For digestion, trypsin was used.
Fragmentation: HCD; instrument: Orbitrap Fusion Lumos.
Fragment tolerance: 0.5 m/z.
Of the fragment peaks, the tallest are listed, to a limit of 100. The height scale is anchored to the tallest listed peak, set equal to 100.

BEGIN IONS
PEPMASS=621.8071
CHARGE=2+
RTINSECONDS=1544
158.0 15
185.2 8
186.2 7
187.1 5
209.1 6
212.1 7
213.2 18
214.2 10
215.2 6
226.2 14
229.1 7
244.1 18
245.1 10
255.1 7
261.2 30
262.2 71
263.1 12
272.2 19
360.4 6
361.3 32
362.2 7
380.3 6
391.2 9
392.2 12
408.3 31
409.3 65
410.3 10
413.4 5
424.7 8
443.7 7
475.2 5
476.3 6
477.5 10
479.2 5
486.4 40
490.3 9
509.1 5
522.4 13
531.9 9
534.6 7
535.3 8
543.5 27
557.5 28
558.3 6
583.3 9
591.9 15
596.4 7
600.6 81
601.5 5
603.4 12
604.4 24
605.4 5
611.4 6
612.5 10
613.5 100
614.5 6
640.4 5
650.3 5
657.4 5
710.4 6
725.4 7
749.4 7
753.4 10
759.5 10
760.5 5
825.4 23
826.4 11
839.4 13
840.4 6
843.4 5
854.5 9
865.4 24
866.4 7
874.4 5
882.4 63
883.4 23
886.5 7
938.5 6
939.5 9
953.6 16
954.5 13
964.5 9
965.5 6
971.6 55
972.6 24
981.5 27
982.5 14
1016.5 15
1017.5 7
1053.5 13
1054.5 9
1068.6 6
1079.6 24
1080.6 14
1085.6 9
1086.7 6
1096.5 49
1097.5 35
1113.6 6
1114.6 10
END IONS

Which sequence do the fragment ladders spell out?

Taking the precursor at m/z 621.8071 with its charge of 2+, we get a neutral mass of 1241.600 Da.

Starting from water plus a proton (19.018), the y series reads from the C-terminus:
y2 262.2: +243.2 = a gap, perhaps D + K/Q, or E + N, or G + W, or R + S
y3 361.3: +99.1 = V
y4 490.3: +129.0 = E
y5 603.4: +113.1 = L/I
y6 759.5: +156.1 = R
y7 874.4: +114.9 = D
y8 971.6: +97.2 = P
y9 1085.6: +114.0 = N
Step from the last y ion to MH+: 157.0 = a gap, not read here

Beginning at a proton (1.007), read the b ions from the N-terminus:
b? 158.0: +157.0 = a gap, not read here
b? 272.2: +114.2 = N
b? 640.4: +368.2 = a gap, not read here
b? 753.4: +113.0 = L/I
b? 882.4: +129.0 = E
b? 981.5: +99.1 = V
b? 1096.5: +115.0 = D
What remains between the final b ion and the whole peptide (MH+, less water)? 128.1 = K/Q

So far the sequence reads [157.0]NPDRLEVD(K/Q), with masses in place of the unread parts. L is written for L/I.

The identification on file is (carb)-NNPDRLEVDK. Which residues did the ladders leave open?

The gap of 157.0 is (carb)-N, calculated 157.049.
Peptide mass: 1241.600 Da (calculated).

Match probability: 85%
Annotated peaks: y2 at 262.2, b7 at 882.4, y8 at 971.6, b9 at 1096.5, y8^2 at 486.4, b9 13C at 1097.5, y3 at 361.3, y9^2 at 543.5, b8 at 981.5, b7-NH3 at 865.4, b9-NH3 at 1079.6, y8 13C at 972.6, b7 13C at 883.4, b2 at 272.2, a2 or y2-H2O at 244.1, y8-H2O or a8 at 953.6, b1 at 158.0, b8 13C at 982.5, b9-NH3 13C at 1080.6, y5 at 603.4, b6 at 753.4, y6 at 759.5, y9 at 1085.6, b8-NH3 at 964.5, y4 at 490.3, a7 at 854.5, b7-NH3 13C at 866.4, y3 13C at 362.2, a6 at 725.4, b2-NH3 at 255.1, b8-NH3 13C at 965.5, y6^2 at 380.3, y9 13C at 1086.7, y7 at 874.4, b5 at 640.4, y6 13C at 760.5